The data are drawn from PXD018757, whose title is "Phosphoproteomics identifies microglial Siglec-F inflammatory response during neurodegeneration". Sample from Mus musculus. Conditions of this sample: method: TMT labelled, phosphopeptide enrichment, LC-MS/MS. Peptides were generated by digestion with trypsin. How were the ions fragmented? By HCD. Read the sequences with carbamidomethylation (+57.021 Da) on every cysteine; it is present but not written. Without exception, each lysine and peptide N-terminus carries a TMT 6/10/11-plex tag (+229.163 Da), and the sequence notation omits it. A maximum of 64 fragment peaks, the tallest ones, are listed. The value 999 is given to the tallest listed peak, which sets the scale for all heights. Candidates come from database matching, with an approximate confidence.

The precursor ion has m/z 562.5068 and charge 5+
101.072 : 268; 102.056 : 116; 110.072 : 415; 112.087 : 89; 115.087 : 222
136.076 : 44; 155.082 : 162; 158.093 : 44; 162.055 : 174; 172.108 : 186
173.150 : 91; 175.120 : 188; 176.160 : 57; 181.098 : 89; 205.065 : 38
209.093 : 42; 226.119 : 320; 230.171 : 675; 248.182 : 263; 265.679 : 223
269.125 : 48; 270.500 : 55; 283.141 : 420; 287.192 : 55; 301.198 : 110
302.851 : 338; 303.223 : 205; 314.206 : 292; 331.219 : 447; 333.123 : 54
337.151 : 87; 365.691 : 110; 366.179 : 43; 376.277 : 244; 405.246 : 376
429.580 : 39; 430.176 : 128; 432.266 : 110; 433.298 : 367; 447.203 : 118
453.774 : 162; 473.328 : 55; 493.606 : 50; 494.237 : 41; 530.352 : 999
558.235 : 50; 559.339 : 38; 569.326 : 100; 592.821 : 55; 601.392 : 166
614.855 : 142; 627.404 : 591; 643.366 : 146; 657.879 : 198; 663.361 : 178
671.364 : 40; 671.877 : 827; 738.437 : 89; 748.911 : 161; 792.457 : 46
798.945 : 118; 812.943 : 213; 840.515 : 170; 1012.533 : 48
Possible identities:
- TPPQRPPPQGGPGQPQGM[+15.9949]QPPGK [very high, 99%]
Modified residues: oxidation on M18
Calculated monoisotopic mass: 2807.4907 Da
Error: +2.5 ppm
Neutral mass: 2807.498 Da
Residues whose order the peaks leave open: P2-R5, P7-Q9, P12-G13, P15-Q19
Labelled peaks:
101.072 : 268 (imm(Q)); 102.056 : 116 (n/a); 110.072 : 415 (n/a); 112.087 : 89 (imm(R-NH3)); 115.087 : 222 (n/a)
136.076 : 44 (n/a); 155.082 : 162 (internal GP); 158.093 : 44 (n/a); 162.055 : 174 (n/a); 172.108 : 186 (n/a)
173.150 : 91 (n/a); 175.120 : 188 (n/a); 176.160 : 57 (n/a); 181.098 : 89 (n/a); 205.065 : 38 (internal GM[+15.9949])
209.093 : 42 (n/a); 226.119 : 320 (internal PQ); 230.171 : 675 (tag ion); 248.182 : 263 (n/a); 265.679 : 223 (y3 2+)
269.125 : 48 (internal GGPG); 270.500 : 55 (n/a); 283.141 : 420 (internal PQG); 287.192 : 55 (n/a); 301.198 : 110 (n/a)
302.851 : 338 (n/a); 303.223 : 205 (a1); 314.206 : 292 (y4 2+); 331.219 : 447 (b1); 333.123 : 54 (internal QGM[+15.9949])
337.151 : 87 (n/a); 365.691 : 110 (n/a); 366.179 : 43 (n/a); 376.277 : 244 (y1); 405.246 : 376 (b5 2+)
429.580 : 39 (n/a); 430.176 : 128 (internal PQGM[+15.9949]); 432.266 : 110 (n/a); 433.298 : 367 (y2); 447.203 : 118 (n/a)
453.774 : 162 (b6 2+); 473.328 : 55 (n/a); 493.606 : 50 (n/a); 494.237 : 41 (internal PQGGPG); 530.352 : 999 (y3)
558.235 : 50 (internal PQGM[+15.9949]Q); 559.339 : 38 (n/a); 569.326 : 100 (n/a); 592.821 : 55 (y9 2+); 601.392 : 166 (n/a)
614.855 : 142 (b9 2+); 627.404 : 591 (y4); 643.366 : 146 (b10 2+); 657.879 : 198 (n/a); 663.361 : 178 (b11-NH3 2+)
671.364 : 40 (n/a); 671.877 : 827 (b11 2+); 738.437 : 89 (y5-NH3); 748.911 : 161 (b13 2+); 792.457 : 46 (b5-NH3)
798.945 : 118 (n/a); 812.943 : 213 (b14 2+); 840.515 : 170 (n/a); 1012.533 : 48 (n/a)